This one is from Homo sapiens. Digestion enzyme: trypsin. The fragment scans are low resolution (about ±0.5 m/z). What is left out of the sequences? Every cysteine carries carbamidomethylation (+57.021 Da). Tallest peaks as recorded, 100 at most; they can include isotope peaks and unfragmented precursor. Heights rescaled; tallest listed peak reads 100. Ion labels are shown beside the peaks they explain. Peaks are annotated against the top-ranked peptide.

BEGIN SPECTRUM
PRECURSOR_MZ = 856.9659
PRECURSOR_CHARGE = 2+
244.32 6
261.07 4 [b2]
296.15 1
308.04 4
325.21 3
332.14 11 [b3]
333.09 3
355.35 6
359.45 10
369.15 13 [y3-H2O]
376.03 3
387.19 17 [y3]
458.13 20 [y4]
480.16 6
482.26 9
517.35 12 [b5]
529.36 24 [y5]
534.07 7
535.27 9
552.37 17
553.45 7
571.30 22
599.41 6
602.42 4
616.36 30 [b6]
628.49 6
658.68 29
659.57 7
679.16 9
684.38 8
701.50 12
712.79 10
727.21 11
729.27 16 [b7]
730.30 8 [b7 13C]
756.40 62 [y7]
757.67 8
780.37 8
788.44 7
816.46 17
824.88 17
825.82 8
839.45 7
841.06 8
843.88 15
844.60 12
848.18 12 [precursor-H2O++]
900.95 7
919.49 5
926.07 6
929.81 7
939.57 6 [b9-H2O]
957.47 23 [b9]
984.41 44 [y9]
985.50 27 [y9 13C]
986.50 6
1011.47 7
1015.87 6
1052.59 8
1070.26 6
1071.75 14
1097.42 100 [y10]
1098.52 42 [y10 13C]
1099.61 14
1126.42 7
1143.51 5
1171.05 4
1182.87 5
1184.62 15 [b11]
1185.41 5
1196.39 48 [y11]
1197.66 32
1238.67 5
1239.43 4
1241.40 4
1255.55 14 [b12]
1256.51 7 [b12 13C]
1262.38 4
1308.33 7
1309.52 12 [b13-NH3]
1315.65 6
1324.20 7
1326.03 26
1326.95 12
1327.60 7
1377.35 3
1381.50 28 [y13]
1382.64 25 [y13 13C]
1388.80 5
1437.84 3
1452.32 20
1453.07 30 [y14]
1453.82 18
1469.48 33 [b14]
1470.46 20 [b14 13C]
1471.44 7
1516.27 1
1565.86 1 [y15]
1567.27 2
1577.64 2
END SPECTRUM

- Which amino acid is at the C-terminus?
  K, lysine.

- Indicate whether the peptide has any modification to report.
  Yes, modified as follows: oxidation on M1 and methylation on E14.

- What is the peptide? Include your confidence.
  1. M[Oxidation]IAGQVLDINLAAE[Methyl]PK - highly likely

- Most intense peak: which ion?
  The annotation at m/z 1097.42 is y10, which stands for the last 10 residues (LDINLAAEPK), charge 1+.

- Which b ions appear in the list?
  b2, b3, b5, b6, b7, b9, b11, b12 and b14.

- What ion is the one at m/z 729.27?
  m/z 729.27 represents b7, namely the first 7 residues (MIAGQVL), charge 1+.